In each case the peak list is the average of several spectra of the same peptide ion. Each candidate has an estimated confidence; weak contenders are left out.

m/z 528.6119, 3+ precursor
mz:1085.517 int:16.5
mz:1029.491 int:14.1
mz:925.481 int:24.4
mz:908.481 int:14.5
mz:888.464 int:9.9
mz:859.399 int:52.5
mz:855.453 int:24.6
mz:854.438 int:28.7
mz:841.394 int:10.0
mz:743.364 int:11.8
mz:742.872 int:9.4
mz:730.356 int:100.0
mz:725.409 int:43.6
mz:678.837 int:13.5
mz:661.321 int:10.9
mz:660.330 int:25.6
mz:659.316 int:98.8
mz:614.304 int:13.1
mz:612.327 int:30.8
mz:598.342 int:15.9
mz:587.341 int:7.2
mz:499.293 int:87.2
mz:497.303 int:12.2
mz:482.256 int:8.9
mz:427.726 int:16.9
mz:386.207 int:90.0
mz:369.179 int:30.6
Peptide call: VEKPTGLEAC(+57.02)LPNR - 99%
Mods: carbamidomethylation on C10 | Molecular formula: C67H114N20O22S | Matched intensity: 90%
Assigned peaks: 730.356 is y6, 659.316 is y5, 386.207 is y3, 499.293 is y4, 859.399 is y7, 725.409 is b7, 612.327 is b6, 369.179 is y3-NH3, 854.438 is b8, 660.330 is y5 13C, 855.453 is b8 13C, 925.481 is b9, 427.726 is b8(2+), 1085.517 is b10, 1029.491 is y9, 614.304 is y11(2+), 743.364 is y13(2+) 13C, 841.394 is y7-H2O, 742.872 is y13(2+), 482.256 is y4-NH3

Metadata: Sample: Zea mays. Note that fragmentation was by CID.